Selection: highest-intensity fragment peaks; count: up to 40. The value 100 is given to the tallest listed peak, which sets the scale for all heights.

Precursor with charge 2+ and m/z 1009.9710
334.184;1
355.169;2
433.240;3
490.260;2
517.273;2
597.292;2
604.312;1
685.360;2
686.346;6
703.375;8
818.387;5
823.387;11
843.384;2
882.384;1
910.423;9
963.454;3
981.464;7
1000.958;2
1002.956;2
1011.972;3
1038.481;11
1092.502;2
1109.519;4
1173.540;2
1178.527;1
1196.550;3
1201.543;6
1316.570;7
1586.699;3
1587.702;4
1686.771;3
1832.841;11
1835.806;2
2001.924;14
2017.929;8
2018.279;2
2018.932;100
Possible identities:
  SVFVGNVDYGASPEEIQAH (prob. 0.99)
Mods: none; Elemental formula: C89H131N23O31; Calculated mass: 2017.9381 Da; Precursor mass error: -5.3 ppm; Bond coverage: 13 of 18; Organism: Periconia digitata; Order taken from the database: S1-V2, P13-E14, E15-I16, Q17-H19
Peak assignments:
ion	m/z
y3	355.17
y5	597.29
y7	823.39
y8	910.42
y11	1201.54
y12	1316.57
y15	1586.70
y16++	843.38
y17	1832.84
b4	433.24
b5	490.26
b6	604.31
b7	703.38
b8	818.39
b9	981.46
b10	1038.48
b11	1109.52
b12	1196.55
b7-H2O	685.36
b7-NH3	686.35
b9-H2O	963.45
b11-NH3	1092.50
b12-H2O	1178.53
precursor-H2O++	1000.96
precursor	2018.93
y15 isotope	1587.70

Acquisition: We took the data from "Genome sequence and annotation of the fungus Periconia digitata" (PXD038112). Origin (species): Periconia digitata. Enzyme used for proteolysis: trypsin. Mass spectrometer used: timsTOF Pro.